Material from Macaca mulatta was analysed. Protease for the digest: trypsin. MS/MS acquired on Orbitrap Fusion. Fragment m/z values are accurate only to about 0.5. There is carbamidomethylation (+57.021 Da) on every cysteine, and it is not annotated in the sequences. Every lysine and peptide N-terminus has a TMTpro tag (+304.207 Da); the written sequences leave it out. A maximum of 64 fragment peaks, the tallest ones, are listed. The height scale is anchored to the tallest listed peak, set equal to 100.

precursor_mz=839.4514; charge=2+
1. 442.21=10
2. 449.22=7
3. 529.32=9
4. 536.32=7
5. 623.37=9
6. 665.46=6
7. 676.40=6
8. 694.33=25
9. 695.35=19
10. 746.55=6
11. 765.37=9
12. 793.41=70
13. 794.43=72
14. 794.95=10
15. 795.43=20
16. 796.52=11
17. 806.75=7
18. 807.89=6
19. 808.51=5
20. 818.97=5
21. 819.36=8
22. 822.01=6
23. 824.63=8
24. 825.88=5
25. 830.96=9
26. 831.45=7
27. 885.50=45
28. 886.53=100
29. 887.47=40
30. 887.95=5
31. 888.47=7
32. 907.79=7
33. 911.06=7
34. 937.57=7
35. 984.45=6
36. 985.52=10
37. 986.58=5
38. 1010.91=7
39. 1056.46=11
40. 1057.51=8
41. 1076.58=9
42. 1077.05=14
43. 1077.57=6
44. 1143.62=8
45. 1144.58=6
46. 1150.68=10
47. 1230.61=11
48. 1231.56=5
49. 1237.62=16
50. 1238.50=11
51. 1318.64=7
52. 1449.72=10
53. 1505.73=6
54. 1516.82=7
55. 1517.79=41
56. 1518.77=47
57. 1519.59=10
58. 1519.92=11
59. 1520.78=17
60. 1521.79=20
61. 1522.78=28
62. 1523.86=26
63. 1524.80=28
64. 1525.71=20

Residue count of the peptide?
Residue count: 14.

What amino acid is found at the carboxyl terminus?
R (arginine).

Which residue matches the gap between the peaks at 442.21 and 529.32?
Between the peaks lies a gap of 87.11, matching serine (S), for which the residue mass is 87.03.

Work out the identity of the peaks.
442.21 -> y4 | 529.32 -> y5 +S | 885.50 -> y8 +PCV | 984.45 -> y9 +V | 449.22 -> b2 +GS | 536.32 -> b3 +S | 623.37 -> b4 +S | 694.33 -> b5 +A | 793.41 -> b6 +V | 676.40 -> b5-18 | 765.37 -> a6

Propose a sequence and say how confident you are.
GSSSAVPCVSPGLR
ID confidence: 0.99

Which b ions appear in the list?
b2, b3, b4, b5 and b6.

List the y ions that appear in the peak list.
y4, y5, y8 and y9.